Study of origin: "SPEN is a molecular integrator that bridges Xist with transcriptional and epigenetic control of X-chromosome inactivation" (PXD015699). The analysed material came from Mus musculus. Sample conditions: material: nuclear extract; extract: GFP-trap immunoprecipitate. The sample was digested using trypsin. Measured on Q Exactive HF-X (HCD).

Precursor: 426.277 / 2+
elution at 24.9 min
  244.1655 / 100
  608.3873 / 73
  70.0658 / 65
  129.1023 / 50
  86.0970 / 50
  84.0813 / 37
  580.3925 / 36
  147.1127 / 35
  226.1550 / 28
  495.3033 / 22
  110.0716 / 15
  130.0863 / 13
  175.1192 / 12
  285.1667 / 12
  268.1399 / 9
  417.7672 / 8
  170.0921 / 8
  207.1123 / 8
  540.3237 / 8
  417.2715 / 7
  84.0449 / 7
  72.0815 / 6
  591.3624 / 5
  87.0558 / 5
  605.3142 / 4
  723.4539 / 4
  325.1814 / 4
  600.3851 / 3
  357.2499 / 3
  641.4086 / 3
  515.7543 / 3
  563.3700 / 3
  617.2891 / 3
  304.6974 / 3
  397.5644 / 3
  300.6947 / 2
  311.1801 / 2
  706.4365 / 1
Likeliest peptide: QRPLLPK [strong]
Mods: none; Calculated mass: 850.5389 Da; Matched intensity: 85%; Bond coverage: 4 of 6; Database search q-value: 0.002; Protein match: Protein kinase C binding protein 1 (Zmynd8, Q80Y82); Position in protein: 832-838; Neutral mass: 850.539 Da
Labelled peaks:
* 147.11 = y1
* 244.17 = y2
* 357.25 = y3
* 285.17 = b2
* 495.30 = b4
* 608.39 = b5
* 304.70 = b5++
* 129.10 = y1-H2O
* 130.09 = y1-NH3
* 226.16 = y2-H2O
* 268.14 = b2-NH3
* 591.36 = b5-NH3
* 580.39 = a5
* 417.27 = parent-H2O++
* 417.77 = parent-NH3++
* 70.07 = Imm-P
* 84.04 = Imm-Q-NH3
* 84.08 = Imm-K-NH3
* 86.10 = Imm-L/I